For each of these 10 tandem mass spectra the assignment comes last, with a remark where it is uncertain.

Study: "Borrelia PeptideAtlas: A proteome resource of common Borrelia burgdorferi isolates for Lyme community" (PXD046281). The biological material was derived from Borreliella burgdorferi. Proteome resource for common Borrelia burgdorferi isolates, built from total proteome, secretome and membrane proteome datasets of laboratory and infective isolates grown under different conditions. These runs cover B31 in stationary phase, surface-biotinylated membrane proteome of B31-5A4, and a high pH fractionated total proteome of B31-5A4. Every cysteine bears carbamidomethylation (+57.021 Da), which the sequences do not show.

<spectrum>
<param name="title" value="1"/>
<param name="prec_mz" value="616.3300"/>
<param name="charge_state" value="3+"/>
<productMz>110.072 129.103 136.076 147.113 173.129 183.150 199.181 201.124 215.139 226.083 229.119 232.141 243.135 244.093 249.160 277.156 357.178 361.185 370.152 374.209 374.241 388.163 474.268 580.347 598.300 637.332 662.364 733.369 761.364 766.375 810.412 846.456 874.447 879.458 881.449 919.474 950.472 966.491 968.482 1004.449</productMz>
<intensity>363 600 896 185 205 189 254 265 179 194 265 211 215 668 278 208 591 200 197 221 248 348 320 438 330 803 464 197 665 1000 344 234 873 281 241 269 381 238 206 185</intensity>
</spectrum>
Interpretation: not identified

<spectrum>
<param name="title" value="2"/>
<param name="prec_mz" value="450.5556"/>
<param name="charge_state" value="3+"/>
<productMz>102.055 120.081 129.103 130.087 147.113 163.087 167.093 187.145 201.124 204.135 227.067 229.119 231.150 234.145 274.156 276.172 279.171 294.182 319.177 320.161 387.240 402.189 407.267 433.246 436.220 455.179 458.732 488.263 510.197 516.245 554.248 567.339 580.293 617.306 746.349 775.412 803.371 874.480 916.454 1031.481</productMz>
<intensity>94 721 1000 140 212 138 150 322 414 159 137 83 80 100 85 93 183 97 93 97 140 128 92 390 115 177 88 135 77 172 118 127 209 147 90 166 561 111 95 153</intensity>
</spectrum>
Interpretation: [Acetyl]-FKDLGEEHFKG picked at isotope +1
Reliability: confident, 99%
Fragment matches: 102.055 is imm(E), 120.081 is imm(F), 204.135 is y2, 402.189 is y7^2, 458.732 is y8^2, 488.263 is y4, 516.245 is y9^2, 580.293 is y10^2, 617.306 is y5, 746.349 is y6, 803.371 is y7, 916.454 is y8, 1031.481 is y9

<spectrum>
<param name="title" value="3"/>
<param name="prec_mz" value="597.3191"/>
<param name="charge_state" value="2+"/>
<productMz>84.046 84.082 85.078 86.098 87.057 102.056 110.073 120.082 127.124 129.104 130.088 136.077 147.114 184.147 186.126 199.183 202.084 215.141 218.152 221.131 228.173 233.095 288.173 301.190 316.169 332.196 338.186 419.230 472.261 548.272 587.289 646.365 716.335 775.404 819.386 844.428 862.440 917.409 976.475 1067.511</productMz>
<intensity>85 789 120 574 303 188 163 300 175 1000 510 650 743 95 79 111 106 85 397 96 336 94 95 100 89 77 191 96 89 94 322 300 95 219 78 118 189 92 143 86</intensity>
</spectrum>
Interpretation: no reliable match

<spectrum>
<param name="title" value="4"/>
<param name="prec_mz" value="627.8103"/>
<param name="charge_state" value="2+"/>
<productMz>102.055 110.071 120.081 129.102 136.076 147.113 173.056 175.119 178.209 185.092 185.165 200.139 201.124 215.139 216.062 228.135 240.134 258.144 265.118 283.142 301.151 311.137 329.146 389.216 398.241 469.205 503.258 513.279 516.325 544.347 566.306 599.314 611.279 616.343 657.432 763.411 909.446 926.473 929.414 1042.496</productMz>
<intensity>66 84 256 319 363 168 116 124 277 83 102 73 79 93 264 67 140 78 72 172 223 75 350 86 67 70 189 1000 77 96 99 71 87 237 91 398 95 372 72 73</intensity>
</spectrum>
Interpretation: [Acetyl]-DGLYFLNNQK picked at isotope +1
Reliability: probable, 90%
Fragment matches: 120.081 is imm(F), 129.102 is y1-18, 136.076 is imm(Y), 147.113 is y1, 258.144 is y2-17, 389.216 is y3, 503.258 is y4, 599.314 is y5-17, 616.343 is y5, 763.411 is y6, 909.446 is y7-17, 926.473 is y7

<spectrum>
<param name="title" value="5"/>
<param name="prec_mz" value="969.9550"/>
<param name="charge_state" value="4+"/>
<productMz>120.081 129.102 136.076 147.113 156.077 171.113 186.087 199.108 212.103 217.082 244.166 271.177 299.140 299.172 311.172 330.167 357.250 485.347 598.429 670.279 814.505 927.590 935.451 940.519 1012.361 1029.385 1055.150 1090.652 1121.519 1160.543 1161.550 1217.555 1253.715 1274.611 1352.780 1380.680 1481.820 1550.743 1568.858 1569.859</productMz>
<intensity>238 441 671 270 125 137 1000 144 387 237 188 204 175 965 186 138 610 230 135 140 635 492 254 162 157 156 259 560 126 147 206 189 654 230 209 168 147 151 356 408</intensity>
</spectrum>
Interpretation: unidentified

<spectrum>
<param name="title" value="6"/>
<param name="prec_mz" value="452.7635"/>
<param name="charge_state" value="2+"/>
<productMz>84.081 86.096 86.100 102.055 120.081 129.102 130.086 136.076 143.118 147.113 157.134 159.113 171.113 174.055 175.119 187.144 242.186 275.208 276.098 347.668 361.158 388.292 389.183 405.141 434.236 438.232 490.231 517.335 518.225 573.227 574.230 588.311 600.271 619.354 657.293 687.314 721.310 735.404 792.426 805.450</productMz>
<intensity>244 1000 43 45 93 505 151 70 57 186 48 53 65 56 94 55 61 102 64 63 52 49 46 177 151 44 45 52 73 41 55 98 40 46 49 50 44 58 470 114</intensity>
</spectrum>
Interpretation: unknown

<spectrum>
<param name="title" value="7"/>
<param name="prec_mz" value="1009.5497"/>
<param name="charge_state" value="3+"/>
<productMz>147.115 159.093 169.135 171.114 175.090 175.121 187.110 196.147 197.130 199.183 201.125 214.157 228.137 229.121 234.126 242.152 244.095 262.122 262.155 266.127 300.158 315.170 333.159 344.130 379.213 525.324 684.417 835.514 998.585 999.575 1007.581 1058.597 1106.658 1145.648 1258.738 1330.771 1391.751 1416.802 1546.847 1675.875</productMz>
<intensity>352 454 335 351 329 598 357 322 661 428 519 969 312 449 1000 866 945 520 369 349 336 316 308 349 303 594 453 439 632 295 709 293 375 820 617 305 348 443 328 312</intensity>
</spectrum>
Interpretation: not identified

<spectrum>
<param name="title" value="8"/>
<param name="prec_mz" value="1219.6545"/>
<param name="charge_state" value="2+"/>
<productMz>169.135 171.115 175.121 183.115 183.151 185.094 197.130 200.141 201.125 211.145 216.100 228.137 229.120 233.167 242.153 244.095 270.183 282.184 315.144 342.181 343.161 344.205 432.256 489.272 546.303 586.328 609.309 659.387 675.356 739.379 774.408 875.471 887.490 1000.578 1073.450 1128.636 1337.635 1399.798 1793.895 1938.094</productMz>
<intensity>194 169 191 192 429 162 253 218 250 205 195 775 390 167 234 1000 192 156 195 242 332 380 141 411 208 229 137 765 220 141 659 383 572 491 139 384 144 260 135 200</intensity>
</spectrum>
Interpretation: none found

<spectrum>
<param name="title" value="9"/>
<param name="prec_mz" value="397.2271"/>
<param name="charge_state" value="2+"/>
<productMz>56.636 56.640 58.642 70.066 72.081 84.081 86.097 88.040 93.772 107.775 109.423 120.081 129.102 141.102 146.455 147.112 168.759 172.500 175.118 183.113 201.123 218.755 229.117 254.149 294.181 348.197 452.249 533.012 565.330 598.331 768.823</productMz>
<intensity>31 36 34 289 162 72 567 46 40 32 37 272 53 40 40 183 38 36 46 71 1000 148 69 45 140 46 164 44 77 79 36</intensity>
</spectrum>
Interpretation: N[Deamidated]ILASFK
Reliability: confident, 99%
Fragment matches: 84.081 is imm(K-17), 86.097 is imm(L/I), 88.040 is a1, 120.081 is imm(F), 129.102 is y1-18, 147.112 is y1, 201.123 is a2, 229.117 is b2, 294.181 is y2, 452.249 is y4, 565.330 is y5

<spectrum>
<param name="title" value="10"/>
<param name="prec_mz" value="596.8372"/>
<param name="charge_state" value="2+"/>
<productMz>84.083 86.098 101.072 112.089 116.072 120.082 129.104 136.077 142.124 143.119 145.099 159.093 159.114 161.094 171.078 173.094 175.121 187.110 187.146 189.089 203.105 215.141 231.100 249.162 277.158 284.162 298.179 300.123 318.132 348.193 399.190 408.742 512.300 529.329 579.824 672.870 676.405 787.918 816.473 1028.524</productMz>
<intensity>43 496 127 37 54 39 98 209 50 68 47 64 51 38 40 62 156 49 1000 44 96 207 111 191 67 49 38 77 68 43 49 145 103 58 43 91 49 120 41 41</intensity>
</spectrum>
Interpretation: no confident match